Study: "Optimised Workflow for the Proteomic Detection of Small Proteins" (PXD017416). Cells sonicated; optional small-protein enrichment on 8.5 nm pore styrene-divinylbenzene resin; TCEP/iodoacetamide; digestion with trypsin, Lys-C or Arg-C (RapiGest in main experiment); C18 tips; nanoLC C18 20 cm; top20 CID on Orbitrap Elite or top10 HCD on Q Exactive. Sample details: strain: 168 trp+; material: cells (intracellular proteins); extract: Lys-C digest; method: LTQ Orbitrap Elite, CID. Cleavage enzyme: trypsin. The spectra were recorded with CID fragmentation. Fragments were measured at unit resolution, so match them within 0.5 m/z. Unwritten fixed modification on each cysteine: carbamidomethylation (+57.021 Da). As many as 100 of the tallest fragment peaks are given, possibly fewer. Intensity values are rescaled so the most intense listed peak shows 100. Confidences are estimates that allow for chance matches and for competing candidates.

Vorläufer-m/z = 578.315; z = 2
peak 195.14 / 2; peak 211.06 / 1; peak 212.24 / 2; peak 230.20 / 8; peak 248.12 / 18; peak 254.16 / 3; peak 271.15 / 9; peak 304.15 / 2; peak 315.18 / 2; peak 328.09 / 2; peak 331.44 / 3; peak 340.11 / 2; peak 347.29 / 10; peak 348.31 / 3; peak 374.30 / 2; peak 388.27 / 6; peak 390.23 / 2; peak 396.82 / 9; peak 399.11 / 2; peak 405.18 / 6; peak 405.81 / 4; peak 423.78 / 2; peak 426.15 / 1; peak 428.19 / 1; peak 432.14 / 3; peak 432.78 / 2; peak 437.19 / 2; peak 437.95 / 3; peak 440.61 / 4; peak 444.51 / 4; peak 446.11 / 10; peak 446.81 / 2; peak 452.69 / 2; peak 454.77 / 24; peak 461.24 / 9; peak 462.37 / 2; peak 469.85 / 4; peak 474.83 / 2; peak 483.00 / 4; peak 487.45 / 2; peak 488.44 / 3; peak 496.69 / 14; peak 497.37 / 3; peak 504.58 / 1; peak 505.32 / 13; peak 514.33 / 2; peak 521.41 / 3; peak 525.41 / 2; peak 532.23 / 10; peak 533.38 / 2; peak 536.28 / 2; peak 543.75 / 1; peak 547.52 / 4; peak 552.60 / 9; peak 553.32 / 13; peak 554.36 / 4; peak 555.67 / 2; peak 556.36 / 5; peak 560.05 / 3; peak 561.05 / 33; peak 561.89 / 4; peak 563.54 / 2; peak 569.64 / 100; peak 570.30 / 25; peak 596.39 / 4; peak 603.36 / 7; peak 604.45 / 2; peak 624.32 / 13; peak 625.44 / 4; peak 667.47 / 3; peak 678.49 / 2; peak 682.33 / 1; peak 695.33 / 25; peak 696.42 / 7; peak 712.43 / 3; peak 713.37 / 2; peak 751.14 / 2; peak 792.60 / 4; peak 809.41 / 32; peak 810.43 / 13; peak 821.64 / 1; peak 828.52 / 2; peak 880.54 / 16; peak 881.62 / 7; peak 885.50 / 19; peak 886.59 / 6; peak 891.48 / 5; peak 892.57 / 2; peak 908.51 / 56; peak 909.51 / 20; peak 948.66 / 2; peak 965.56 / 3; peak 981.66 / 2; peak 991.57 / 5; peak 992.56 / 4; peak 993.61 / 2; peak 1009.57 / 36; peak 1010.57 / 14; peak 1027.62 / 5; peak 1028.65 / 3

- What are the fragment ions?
  - y2, 248.12
- y3, 347.29
- y4, 461.24
- y5, 532.23
- y6, 603.36
- y9, 885.50
- b2, 271.15
- b3, 328.09
- b5, 553.32
- b6, 624.32
- b7, 695.33
- b8, 809.41
- b9, 908.51
- b9(2+), 454.77
- b10, 1009.57
- b10(2+), 505.32
- y2-18, 230.20
- b2-17, 254.16
- b9-17, 891.48
- b10-18, 991.57
- precursor-18(2+), 569.64
- y4+i, 462.37
- y5+i, 533.38
- b5+i, 554.36
- y6+i, 604.45
- b6+i, 625.44
- b7+i, 696.42
- y9+i, 886.59
- b9-17+i, 892.57
- b9+i, 909.51
- b10+i, 1010.57

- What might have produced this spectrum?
  NRGPQAANVTK
Certainty: 99%

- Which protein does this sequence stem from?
  Cold shock protein CspB (cspB, P32081), residues 55 to 65.

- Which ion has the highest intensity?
  The signal at m/z 569.64 corresponds to precursor-18(2+), namely the whole peptide after loss of water.

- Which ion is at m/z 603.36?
  The m/z 603.36 peak is y6, meaning the last 6 residues (AANVTK), charge 1+.